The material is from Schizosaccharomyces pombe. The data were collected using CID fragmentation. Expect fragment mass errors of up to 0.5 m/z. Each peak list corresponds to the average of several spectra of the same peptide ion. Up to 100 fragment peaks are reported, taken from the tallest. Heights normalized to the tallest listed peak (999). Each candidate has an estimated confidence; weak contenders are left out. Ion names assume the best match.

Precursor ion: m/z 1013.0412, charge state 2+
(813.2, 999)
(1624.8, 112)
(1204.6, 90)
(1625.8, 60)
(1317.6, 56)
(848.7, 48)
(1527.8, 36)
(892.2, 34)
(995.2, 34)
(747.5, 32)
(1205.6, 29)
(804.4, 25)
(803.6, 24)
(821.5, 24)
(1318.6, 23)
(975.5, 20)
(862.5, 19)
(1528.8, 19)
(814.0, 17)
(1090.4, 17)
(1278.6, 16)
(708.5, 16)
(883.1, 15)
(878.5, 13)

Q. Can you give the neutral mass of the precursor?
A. In daltons, 2024.068, from (m/z − 1.00728) × 2.

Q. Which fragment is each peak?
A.
747.5  y7
803.6  b8-H2O
813.2  y15^2
821.5  b8
848.7  y16^2
862.5  y8
892.2  y17^2
1204.6  y11
1205.6  y11 iso1
1278.6  b12
1317.6  y12
1318.6  y12 iso1
1527.8  y14
1528.8  y14 iso1
1624.8  y15
1625.8  y15 iso1

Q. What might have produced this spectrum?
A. IESAPPIINDIDSEIASLK
Confidence: firm, 99%